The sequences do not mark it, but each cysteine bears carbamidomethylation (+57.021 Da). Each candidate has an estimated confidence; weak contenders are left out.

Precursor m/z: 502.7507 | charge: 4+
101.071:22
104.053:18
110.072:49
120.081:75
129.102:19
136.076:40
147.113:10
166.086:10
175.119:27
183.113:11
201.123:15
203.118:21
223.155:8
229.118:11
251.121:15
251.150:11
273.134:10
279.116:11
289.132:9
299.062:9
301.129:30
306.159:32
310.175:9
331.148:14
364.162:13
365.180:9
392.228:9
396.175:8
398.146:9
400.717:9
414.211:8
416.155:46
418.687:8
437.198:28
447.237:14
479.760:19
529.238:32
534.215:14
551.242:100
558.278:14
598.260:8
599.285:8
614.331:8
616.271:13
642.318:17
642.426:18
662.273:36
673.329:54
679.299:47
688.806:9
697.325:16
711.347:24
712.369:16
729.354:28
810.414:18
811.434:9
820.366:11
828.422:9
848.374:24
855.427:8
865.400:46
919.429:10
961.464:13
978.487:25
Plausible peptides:
#1 GKHFELVFMVM[Oxidation]PEHYK [0.98]
Chemical formula: C94H138N22O23S2
Mass error: -0.5 ppm
Cleavages seen: 10 of 15
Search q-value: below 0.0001
Neutral mass: 2006.974 Da
Identified fragments: {"Imm-F": 120.081, "y5": 673.329, "Imm-H": 110.072, "Imm-Y": 136.076, "b3-NH3": 306.159, "b8++": 479.760, "y1-H2O": 129.102, "Imm-M": 104.053, "b6": 712.369, "y3": 447.237, "internal PEH": 364.162, "y6": 820.366, "y7": 919.429, "y1": 147.113, "b7": 811.434, "y2": 310.175, "b5": 599.285}
Further peaks fit a co-eluting peptide: LDYHISVQNMMR [z=3] - y1 175.119, b2 229.118, y3 437.198, b4 529.238, y4 551.242, b5 642.318, y5 679.299, b6 729.354, b7 828.422, y7 865.400, y8 978.487

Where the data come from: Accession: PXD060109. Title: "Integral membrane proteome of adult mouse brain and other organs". Taxonomy: Mus musculus. The peptides come from proteins digested with trypsin.